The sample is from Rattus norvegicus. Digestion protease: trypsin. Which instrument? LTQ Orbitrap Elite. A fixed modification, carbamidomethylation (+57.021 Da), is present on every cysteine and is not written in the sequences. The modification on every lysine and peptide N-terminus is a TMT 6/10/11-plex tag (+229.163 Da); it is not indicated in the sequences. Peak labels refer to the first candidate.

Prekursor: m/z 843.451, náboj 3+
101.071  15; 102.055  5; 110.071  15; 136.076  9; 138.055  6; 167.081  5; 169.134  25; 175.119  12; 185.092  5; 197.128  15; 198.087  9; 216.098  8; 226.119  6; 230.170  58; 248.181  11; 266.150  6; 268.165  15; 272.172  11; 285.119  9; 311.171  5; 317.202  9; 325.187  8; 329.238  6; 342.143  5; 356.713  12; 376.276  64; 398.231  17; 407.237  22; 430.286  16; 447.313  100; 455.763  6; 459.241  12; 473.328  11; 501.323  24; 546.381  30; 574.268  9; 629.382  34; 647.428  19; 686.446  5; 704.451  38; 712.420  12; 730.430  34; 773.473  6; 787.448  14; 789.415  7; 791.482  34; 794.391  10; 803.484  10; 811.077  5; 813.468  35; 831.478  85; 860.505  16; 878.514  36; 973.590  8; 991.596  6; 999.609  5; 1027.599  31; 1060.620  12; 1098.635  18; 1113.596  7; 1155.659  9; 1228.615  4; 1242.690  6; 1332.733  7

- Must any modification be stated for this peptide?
  Yes. Reportable: phosphorylation on S13.

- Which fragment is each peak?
  101.07: imm Q, 169.13: internal-PV-CO, 197.13: internal-PV, 198.09: internal-SQ-H2O, 216.10: internal-SQ, 230.17: whole tag, 268.17: internal-PVA, 317.20: b1, 325.19: internal-PVAG, 376.28: y1, 430.29: b2, 447.31: y2, 473.33: a3, 501.32: b3, 546.38: y3, 629.38: b4, 647.43: y4, 686.45: y5-H2O, 704.45: y5, 712.42: b5-H2O, 730.43: b5, 773.47: y6-H2O, 791.48: y6, 803.48: a6, 813.47: b6-H2O, 831.48: b6, 860.51: y7-H2O, 878.51: y7, 973.59: y8-H2O, 991.60: y8, 999.61: a8, 1027.60: b8, 1060.62: y9-H3PO4, 1098.64: b9, 1155.66: b10, 1242.69: b11, 1332.73: y12-H3PO4

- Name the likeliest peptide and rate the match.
  1. SIAQTTPVAGSQS[Phospho]LSSGTVAK, probability 0.95